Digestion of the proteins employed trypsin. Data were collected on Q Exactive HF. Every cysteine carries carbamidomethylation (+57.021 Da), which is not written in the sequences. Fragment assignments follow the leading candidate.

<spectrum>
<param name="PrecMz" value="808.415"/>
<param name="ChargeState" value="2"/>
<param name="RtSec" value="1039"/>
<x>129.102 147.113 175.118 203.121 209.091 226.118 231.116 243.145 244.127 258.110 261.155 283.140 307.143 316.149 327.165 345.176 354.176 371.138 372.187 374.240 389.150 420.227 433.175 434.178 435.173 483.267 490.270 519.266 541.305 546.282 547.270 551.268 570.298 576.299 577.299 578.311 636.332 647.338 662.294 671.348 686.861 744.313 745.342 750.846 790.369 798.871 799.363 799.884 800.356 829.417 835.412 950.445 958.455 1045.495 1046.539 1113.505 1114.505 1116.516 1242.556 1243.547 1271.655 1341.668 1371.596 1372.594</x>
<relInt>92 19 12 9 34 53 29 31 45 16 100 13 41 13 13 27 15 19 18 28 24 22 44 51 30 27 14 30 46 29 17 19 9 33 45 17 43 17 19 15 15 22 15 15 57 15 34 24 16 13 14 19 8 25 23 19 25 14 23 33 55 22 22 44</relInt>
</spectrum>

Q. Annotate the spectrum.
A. y1+ 147.113; y2+ 261.155; y5+ 546.282; y6+ 647.338; y10+ 1046.539; y12+ 1271.655; y12++ 636.332; y13++ 686.861; b2+ 244.127; b3+ 345.176; b5+ 570.298; y1-H2O+ 129.102; y2-H2O+ 243.145; b2-H2O+ 226.118; b3-H2O+ 327.165; int. PQG 283.140

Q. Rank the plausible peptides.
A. DKTPQGQTITPTSNK - 99%